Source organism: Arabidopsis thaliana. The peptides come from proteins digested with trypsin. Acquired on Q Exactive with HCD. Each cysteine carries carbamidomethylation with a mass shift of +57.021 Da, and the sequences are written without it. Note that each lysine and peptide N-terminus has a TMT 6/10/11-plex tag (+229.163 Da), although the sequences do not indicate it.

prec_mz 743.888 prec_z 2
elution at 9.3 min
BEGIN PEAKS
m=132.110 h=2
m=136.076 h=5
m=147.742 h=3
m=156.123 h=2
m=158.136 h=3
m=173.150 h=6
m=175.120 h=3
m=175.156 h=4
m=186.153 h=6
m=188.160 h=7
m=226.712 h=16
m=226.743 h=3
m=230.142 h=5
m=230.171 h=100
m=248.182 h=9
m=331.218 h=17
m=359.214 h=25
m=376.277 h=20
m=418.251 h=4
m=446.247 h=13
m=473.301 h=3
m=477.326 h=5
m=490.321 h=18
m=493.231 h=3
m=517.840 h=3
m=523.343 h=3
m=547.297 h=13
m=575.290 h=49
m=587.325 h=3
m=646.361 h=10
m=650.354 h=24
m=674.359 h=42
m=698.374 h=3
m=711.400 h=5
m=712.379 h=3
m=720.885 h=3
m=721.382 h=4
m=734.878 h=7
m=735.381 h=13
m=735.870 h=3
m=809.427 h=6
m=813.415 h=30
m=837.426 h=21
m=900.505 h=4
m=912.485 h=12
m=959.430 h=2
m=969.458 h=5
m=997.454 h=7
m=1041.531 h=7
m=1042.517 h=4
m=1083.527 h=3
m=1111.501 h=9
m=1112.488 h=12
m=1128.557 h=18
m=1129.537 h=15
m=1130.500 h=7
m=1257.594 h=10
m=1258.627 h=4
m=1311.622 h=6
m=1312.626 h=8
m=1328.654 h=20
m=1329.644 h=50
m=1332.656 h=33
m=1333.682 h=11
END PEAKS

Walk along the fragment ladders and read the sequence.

The precursor ion at m/z 743.888 carries charge 2+, so its neutral mass is 1485.761 Da.

In the y series, reading runs from the C-terminus and begins at water plus a proton (19.018):
y1 376.277: +357.259 = K(+229.16)
y2 490.321: +114.044 = N
y3 650.354: +160.033 = C(+57.02)
y4 813.415: +163.061 = Y
y5 912.485: +99.070 = V
y6 1041.531: +129.046 = E
y7 1128.557: +87.026 = S
From the last y ion to the intact peptide (MH+): 358.21 = E with the terminal +229.16

b ions read from the N-terminal end; the starting point is a proton (1.007):
b1 359.214: +358.207 = E with the terminal +229.16
b2 446.247: +87.033 = S
b3 575.290: +129.043 = E
b4 674.359: +99.069 = V
b5 837.426: +163.067 = Y
b6 997.454: +160.028 = C(+57.02)
b7 1111.501: +114.047 = N
What remains between the final b ion and the whole peptide (MH+, less water)? 357.26 = K(+229.16)

The matched peptide reads ESEVYCNK and has a calculated mass of 1485.754 Da.

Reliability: confident
What each peak is: 376.277 (y1) | 490.321 (y2) | 650.354 (y3) | 813.415 (y4) | 912.485 (y5) | 1041.531 (y6) | 1128.557 (y7) | 359.214 (b1) | 446.247 (b2) | 575.290 (b3) | 674.359 (b4) | 837.426 (b5) | 997.454 (b6) | 1111.501 (b7) | 331.218 (a1) | 418.251 (a2) | 547.297 (a3) | 646.361 (a4) | 809.427 (a5) | 969.458 (a6) | 734.878 (prec-H2O²⁺) | 735.381 (prec-NH3²⁺) | 136.076 (imm(Y)) | 230.171 (whole tag) | 735.870 (prec-NH3²⁺ 13C) | 1042.517 (y6 13C) | 1112.488 (b7 13C)